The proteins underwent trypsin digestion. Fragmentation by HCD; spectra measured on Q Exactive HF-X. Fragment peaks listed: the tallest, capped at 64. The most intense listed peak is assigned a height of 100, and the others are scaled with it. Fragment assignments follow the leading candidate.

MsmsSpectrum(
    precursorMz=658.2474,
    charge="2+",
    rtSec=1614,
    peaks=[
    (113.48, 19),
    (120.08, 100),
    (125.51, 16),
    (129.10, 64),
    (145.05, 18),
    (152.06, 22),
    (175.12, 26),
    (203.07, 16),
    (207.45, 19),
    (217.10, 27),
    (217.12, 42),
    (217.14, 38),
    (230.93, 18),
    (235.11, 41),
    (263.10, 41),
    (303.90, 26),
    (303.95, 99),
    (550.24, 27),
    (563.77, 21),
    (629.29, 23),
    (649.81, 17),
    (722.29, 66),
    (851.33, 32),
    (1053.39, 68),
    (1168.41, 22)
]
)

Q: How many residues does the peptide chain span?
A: Peptide length = 11 residues.

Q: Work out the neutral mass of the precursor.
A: With 1.00728 as the proton mass, (m/z − 1.00728) × 2 = 1314.480 Da.

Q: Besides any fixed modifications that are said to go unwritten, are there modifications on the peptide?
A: Yes. Modification entry: carbamidomethylation on C9.

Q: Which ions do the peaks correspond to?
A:
mz,ion
175.12,y1 +R
550.24,y4 +QC[Carbamidomethyl]S
722.29,y6 +GD
851.33,y7 +E
1053.39,y9 +SD
1168.41,y10 +D
263.10,b2 +FD
235.11,a2
203.07,int DS
120.08,F immonium

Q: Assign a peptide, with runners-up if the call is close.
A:
1. FDSDEGDQC[Carbamidomethyl]SR	99%

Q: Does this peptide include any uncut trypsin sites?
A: None were missed.